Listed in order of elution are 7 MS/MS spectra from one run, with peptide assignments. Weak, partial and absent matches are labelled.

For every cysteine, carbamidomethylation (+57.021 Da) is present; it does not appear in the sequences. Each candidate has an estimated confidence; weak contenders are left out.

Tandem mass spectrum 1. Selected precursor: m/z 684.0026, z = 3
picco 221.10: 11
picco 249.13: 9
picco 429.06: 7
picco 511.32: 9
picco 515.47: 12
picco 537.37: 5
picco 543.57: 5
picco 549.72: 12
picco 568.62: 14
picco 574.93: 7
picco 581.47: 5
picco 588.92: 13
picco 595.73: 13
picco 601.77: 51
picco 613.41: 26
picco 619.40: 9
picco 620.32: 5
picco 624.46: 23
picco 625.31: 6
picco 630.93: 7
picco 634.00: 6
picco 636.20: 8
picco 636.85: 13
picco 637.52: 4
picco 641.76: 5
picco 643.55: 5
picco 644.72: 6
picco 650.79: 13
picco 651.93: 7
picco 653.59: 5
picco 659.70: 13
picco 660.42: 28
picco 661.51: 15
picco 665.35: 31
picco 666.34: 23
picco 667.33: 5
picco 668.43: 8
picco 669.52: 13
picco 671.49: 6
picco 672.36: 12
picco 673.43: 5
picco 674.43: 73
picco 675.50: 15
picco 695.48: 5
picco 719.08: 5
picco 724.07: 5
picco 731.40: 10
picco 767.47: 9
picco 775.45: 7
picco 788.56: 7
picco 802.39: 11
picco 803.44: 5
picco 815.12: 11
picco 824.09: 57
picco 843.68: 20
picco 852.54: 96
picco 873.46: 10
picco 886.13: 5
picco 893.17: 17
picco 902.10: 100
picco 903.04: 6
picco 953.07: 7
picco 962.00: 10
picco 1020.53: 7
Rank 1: AAHEQVQHQFAAAGAEVER as its M+1 isotope
P(correct): 99%
Could also be: -
Calculated mass: 2047.9824 Da
Matched peaks: 660.42: y6 | 731.40: y7 | 802.39: y8 | 1020.53: y10 | 574.93: y11²⁺ | 643.55: y12²⁺ | 537.37: b5 | 636.20: b6 | 515.47: b9²⁺ | 588.92: b10²⁺ | 624.46: b11²⁺ | 659.70: b12²⁺ | 695.48: b13²⁺ | 724.07: b14²⁺ | 824.09: b16²⁺ | 549.72: b16³⁺ | 650.79: b12-H2O²⁺ | 815.12: b16-H2O²⁺ | 873.46: y9 or b17²⁺ | 661.51: y6 isotope | 803.44: y8 isotope

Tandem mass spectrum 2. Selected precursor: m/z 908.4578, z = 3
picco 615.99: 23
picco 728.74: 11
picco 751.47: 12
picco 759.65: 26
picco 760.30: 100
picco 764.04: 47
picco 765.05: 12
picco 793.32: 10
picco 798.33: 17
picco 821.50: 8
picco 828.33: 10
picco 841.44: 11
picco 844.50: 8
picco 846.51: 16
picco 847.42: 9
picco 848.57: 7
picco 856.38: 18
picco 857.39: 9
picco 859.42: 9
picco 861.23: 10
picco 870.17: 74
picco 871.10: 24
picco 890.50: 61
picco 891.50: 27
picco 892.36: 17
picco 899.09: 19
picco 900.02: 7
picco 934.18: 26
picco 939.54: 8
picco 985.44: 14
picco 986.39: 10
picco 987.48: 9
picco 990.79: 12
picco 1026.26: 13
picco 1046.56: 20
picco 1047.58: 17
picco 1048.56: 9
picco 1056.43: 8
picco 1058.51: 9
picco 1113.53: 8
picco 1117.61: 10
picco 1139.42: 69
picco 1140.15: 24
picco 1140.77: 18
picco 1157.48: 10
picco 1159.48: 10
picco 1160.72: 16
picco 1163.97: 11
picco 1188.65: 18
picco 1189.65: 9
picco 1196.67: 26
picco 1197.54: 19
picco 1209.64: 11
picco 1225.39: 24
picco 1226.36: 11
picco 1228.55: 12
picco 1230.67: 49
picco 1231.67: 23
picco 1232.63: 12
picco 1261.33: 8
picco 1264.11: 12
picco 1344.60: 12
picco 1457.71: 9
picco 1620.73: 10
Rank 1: SNEDPEALKPDAPKPTADSLKDEVR as its M+1 isotope
P(correct): 60%
Could also be: SN[Deamidated]EDPEALKPDAPKPTADSLKDEVR - 40%
Deamidation and a 13C precursor both add about 1 Da.
Matched peaks under the best match: 759.65: y6 | 846.51: y7 | 1230.67: y11 | 615.99: y11²⁺ | 728.74: y13²⁺ | 764.04: y14²⁺ | 821.50: y15²⁺ | 870.17: y16²⁺ | 934.18: y17²⁺ | 990.79: y18²⁺ | 1026.26: y19²⁺ | 1139.42: y21²⁺ | 798.33: y22³⁺ | 1261.33: y23²⁺ | 841.44: y23³⁺ | 856.38: b8 | 1160.72: b22²⁺ | 1225.39: b23²⁺ | 1196.67: b11 or y22²⁺ | 847.42: y7 isotope | 857.39: b8 isotope | 1231.67: y11 isotope

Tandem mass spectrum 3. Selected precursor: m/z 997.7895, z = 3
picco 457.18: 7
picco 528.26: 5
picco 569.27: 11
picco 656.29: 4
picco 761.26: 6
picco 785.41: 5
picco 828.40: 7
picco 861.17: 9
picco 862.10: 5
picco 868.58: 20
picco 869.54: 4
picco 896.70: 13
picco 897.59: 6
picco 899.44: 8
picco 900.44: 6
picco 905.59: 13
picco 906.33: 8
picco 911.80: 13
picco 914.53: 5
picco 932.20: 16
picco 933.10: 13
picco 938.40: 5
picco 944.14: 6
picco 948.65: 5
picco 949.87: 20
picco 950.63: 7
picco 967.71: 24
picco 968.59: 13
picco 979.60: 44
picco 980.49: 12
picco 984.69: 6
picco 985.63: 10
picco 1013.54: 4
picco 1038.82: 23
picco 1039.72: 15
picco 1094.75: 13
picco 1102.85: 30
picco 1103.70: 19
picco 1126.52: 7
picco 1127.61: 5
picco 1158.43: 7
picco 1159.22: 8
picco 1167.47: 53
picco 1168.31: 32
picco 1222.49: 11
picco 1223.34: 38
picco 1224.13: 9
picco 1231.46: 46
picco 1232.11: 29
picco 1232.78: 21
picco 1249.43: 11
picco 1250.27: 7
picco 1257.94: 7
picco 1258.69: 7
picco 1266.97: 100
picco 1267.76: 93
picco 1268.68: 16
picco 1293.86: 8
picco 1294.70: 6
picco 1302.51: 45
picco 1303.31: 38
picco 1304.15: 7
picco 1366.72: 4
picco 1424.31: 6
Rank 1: AADQAAQEQAAAAAAEHQELN[Deamidated]AGSDGHAER as its M+2 isotope
P(correct): 50%
Could also be: AADQAAQEQAAAAAAEHQ[Deamidated]ELNAGSDGHAER as its M+2 isotope - 25%; AADQAAQEQ[Deamidated]AAAAAAEHQELNAGSDGHAER as its M+2 isotope - 5%; AADQAAQEQAAAAAAEHQELNAGSDGHAER as its M+3 isotope - 5%
Deamidation and a 13C precursor both add about 1 Da.
Matched peaks under the best match: 569.27: y5 | 828.40: y8 | 899.44: y9 | 1038.82: y21²⁺ | 1102.85: y22²⁺ | 1167.47: y23²⁺ | 1231.46: y24²⁺ | 1266.97: y25²⁺ | 1302.51: y26²⁺ | 911.80: y27³⁺ | 1424.31: y28²⁺ | 949.87: y28³⁺ | 457.18: b5 | 528.26: b6 | 656.29: b7 | 785.41: b8 | 1126.52: b12 | 932.20: b19²⁺ | 979.60: b20-H2O²⁺

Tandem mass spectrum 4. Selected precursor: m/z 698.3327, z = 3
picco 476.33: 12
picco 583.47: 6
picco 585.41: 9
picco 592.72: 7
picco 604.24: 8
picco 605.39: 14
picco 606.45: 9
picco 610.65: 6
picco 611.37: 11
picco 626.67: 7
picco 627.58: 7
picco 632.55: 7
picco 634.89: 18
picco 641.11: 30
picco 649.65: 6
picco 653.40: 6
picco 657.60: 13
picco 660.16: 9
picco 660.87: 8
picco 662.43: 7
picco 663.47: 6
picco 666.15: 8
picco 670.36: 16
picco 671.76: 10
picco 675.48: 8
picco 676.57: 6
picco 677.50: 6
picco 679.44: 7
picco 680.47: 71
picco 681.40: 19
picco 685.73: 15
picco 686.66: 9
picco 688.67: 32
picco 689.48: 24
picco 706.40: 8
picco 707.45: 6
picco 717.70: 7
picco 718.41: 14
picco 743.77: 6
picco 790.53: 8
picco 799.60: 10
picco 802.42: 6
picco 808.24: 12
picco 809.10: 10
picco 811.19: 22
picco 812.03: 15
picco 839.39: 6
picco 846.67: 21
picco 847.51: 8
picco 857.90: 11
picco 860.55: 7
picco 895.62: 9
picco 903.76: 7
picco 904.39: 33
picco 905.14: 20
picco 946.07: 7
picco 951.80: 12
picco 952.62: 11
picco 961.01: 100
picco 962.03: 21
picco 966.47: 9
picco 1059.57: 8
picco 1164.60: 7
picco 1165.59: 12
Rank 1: AVLDAWDVGRDDATEVSDR as its M+3 isotope
P(correct): 99%
Could also be: -
Calculated mass: 2088.9712 Da
Matched peaks: 476.33: y4 | 605.39: y5 | 706.40: y6 | 811.19: y14²⁺ | 846.67: y15²⁺ | 904.39: y16²⁺ | 641.11: y17³⁺ | 657.60: b12²⁺ | 808.24: b15²⁺ | 857.90: b16²⁺

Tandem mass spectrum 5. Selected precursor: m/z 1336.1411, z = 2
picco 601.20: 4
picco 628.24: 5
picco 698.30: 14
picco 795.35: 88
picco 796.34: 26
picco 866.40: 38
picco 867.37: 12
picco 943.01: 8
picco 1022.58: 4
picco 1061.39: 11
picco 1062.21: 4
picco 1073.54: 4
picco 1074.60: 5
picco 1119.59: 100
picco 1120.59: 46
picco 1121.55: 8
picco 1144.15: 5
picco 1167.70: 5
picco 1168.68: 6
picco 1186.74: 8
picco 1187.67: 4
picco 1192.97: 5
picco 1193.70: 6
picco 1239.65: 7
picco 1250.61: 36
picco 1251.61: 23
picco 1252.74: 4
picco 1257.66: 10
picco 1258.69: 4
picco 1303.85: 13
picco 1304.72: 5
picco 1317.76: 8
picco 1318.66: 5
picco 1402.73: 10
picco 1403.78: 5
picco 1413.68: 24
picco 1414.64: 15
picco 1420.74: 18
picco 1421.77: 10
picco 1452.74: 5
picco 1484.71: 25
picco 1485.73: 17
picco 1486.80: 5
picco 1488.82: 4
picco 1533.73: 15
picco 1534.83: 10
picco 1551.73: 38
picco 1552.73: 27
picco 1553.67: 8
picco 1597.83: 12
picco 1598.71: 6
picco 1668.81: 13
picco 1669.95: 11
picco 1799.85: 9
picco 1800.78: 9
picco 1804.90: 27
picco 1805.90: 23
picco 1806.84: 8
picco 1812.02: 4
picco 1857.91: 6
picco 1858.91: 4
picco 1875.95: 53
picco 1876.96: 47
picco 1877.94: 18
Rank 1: SVVVGGM[Oxidation]PGAMALAYMPGVAPPPSSHSS as its M+1 isotope
P(correct): 85%
Could also be: SVVVGGMPGAM[Oxidation]ALAYMPGVAPPPSSHSS as its M+1 isotope - 10%
The doubt is over which residue is modified.
Calculated mass: 2669.2652 Da
Matched peaks under the best match: 601.20: y6 | 698.30: y7 | 795.35: y8 | 866.40: y9 | 1022.58: y11 | 1119.59: y12 | 1250.61: y13 | 1413.68: y14 | 1484.71: y15 | 1597.83: y16 | 1668.81: y17 | 1799.85: y18 | 1073.54: b12 | 1186.74: b13 | 1257.66: b14 | 1420.74: b15 | 1551.73: b16 | 1804.90: b19 | 1875.95: b20 | 628.24: b7-H2O | 1168.68: b13-H2O | 1239.65: b14-H2O | 1402.73: b15-H2O | 1533.73: b16-H2O | 1857.91: b20-H2O | 796.34: y8 isotope | 867.37: y9 isotope | 1120.59: y12 isotope | 1187.67: b13 isotope | 1251.61: y13 isotope | 1258.69: b14 isotope | 1403.78: b15-H2O isotope | 1414.64: y14 isotope | 1421.77: b15 isotope | 1485.73: y15 isotope | 1534.83: b16-H2O isotope | 1552.73: b16 isotope | 1598.71: y16 isotope | 1669.95: y17 isotope | 1800.78: y18 isotope | 1805.90: b19 isotope | 1858.91: b20-H2O isotope | 1876.96: b20 isotope

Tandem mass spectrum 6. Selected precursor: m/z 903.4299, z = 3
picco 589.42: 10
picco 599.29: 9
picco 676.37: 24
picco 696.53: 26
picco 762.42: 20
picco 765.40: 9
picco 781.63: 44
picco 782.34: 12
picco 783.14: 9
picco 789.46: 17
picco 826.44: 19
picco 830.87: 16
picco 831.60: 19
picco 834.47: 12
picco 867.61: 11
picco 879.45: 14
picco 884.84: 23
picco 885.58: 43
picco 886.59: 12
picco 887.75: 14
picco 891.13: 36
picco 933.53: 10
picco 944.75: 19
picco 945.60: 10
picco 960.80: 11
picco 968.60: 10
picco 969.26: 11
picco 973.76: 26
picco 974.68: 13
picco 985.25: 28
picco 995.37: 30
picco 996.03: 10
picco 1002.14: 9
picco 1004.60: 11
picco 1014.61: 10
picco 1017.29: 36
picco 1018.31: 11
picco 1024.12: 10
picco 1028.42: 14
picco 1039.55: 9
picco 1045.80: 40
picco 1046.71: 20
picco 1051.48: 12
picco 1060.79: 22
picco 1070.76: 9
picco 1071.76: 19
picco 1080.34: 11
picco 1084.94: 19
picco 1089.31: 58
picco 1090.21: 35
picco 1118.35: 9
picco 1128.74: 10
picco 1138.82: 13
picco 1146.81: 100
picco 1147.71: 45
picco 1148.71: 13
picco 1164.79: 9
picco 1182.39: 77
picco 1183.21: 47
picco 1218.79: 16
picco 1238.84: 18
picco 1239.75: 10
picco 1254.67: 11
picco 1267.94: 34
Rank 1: ETIADSTTNIVAVHWFDFEPEER as its M+2 isotope
P(correct): 99%
Could also be: -
Calculated mass: 2705.2609 Da
Matched peaks: 1254.67: y9 | 781.63: y12²⁺ | 830.87: y13²⁺ | 887.75: y14²⁺ | 944.75: y15²⁺ | 1045.80: y17²⁺ | 1146.81: y19²⁺ | 1182.39: y20²⁺ | 1238.84: y21²⁺ | 933.53: b9 | 1051.48: y8-NH3 | 599.29: b6-H2O | 1089.31: y18²⁺ or b19²⁺

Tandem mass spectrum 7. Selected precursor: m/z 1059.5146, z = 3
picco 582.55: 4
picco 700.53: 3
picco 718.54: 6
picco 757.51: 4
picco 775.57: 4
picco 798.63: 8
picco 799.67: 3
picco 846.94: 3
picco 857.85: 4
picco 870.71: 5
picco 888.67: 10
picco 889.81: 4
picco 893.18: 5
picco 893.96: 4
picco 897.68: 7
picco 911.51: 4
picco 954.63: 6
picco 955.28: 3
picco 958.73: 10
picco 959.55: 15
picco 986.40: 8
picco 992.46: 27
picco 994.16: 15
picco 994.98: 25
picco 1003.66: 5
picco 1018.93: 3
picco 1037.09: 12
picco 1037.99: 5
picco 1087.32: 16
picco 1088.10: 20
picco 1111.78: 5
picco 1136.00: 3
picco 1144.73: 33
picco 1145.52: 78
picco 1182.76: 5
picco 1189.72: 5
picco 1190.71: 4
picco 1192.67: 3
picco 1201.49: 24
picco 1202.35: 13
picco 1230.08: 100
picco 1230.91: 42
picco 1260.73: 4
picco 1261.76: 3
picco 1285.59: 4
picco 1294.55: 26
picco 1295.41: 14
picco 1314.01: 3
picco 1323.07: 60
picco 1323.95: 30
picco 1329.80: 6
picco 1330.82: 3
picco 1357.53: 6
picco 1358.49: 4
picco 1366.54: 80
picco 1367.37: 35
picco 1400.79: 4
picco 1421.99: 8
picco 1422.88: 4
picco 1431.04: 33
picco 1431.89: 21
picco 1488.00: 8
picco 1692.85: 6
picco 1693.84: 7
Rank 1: AMIESGEGLDWAMAEALAFATLVSEGNHVR as its M+1 isotope
P(correct): 99%
Could also be: -
Calculated mass: 3174.5114 Da
Matched peaks: 798.63: y7 | 1111.78: y10 | 1182.76: y11 | 1329.80: y12 | 1400.79: y13 | 893.18: y17²⁺ | 958.73: y18²⁺ | 994.16: y19²⁺ | 1087.32: y20²⁺ | 1144.73: y21²⁺ | 1201.49: y22²⁺ | 1230.08: y23²⁺ | 1294.55: y24²⁺ | 1323.07: y25²⁺ | 1366.54: y26²⁺ | 1431.04: y27²⁺ | 1260.73: b12 | 888.67: b17²⁺ | 992.46: y9-H2O | 799.67: y7 isotope | 1261.76: b12 isotope | 1330.82: y12 isotope

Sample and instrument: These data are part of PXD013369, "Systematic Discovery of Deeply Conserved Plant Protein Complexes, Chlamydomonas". The specimen is from Chlamydomonas reinhardtii. The sample: run type: fraction series; material: whole cells; fraction: 50. Enzyme used for proteolysis: trypsin. Fragmentation used: CID. The fragment scans are low resolution (about ±0.5 m/z).